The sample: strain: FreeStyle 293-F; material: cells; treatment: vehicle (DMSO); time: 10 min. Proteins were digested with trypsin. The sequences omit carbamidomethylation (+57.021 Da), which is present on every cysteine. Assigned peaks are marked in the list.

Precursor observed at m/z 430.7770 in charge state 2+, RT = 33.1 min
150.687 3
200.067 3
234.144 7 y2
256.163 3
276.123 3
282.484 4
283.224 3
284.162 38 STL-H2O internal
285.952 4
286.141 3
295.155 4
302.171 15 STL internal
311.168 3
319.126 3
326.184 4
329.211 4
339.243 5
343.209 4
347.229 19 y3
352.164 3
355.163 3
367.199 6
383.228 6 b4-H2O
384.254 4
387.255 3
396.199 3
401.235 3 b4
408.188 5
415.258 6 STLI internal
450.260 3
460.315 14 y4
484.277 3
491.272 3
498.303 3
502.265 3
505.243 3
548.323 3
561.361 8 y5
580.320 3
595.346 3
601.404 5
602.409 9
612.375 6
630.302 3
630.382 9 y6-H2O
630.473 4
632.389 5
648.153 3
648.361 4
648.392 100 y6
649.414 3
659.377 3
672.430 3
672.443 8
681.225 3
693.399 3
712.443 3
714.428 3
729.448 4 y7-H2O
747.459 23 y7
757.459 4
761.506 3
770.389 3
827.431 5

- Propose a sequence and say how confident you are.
  LVSTLISK
Match probability: 99%